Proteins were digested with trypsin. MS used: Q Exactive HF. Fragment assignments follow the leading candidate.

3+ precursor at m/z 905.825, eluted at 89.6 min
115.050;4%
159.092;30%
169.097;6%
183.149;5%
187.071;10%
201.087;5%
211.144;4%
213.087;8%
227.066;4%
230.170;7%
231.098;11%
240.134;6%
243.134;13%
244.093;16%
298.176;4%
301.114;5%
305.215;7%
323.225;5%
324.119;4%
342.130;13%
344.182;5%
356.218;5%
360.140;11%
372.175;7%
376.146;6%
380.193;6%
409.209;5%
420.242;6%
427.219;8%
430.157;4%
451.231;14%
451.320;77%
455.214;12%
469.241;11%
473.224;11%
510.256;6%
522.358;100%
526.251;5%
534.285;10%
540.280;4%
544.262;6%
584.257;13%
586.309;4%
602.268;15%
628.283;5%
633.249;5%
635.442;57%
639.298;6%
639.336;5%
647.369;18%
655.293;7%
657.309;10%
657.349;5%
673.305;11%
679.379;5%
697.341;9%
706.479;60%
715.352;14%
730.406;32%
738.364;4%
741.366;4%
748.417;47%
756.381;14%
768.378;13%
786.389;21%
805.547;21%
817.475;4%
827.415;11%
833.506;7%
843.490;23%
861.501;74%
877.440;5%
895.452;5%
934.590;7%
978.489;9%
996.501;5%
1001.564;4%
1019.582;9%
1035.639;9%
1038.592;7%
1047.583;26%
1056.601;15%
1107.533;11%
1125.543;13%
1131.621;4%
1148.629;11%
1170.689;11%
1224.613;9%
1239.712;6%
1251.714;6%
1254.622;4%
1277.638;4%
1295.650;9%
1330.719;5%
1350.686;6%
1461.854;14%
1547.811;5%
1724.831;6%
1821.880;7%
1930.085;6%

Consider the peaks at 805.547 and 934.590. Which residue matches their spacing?
The gap equals 129.043 and corresponds to glutamate (E), which has a residue mass of 129.043.

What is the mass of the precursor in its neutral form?
The m/z less the proton mass (1.00728), all multiplied by 3, is 2714.453 Da.

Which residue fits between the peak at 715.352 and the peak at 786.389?
The peaks are 71.037 apart, matching alanine (A) with residue mass 71.037.

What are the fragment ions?
451.320 y1 +K(tmtpro); 522.358 y2 +A; 635.442 y3 +L; 706.479 y4 +A; 805.547 y5 +V; 934.590 y6 +E; 1035.639 y7 +T; 1251.714 y9 +SE; 1461.854 y11 +PL; 817.475 y13^2+ +TA; 1930.085 y17; 231.098 b2 +ET; 360.140 b3 +E; 473.224 b4 +L; 602.268 b5 +E; 715.352 b6 +L; 786.389 b7 +A; 1254.622 b13; 213.087 b2-18; 342.130 b3-18; 455.214 b4-18; 584.257 b5-18; 697.341 b6-18; 768.378 b7-18; 169.097 int AP; 183.149 int PL-28; 211.144 int PL; 240.134 int APA; 243.134 int EL; 298.176 int PLS; 344.182 int TEL; 356.218 int LEL; 372.175 int ELE; 427.219 int PLSE; 469.241 int PAAGTA; 657.309 int PLSETE; 305.215 whole tag

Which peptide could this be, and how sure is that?
1. ETELELAPAAGTAPLSETEVALAK(tmtpro) | 0.99

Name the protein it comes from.
Microtubule-associated protein 4 (Map4, Q5M7W5), residues 376 to 399.